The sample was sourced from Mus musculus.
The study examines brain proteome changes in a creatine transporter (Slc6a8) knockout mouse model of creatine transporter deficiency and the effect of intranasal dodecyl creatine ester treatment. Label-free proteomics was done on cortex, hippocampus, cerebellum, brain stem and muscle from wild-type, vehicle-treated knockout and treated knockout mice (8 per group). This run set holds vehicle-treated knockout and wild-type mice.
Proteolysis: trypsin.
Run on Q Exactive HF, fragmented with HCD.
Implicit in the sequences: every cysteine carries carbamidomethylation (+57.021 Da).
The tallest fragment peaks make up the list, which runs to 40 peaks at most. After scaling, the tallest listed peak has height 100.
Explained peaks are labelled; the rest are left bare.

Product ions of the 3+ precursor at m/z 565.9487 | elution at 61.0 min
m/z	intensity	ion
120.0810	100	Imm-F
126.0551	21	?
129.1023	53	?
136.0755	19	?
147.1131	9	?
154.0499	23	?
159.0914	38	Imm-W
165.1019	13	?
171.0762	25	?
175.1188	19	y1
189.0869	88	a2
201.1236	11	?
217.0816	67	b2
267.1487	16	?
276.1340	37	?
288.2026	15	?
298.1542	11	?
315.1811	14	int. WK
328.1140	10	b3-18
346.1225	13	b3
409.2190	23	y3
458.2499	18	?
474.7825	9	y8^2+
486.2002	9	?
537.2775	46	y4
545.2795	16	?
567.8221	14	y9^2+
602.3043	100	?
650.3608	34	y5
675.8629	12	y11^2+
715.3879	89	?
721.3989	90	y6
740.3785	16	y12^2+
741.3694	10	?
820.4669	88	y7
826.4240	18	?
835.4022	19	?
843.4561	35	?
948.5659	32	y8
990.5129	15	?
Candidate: SEETDWKVAIQSFR [99%]
Modifications: none | Formula: C75H114N20O25 | Backbone bonds with an ion: 10 of 13 | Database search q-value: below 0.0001 | From protein: Titin (Ttn, A2ASS6) | Position in protein: 27914-27927 | Protein's organism: Mus musculus | Observed mass: 1694.824 Da
Likely also present: AAFQLGSPWR [z=2] - 458.2499 (y3); 545.2795 (y4); 602.3043 (y5); 715.3879 (y6); 990.5129 (y8)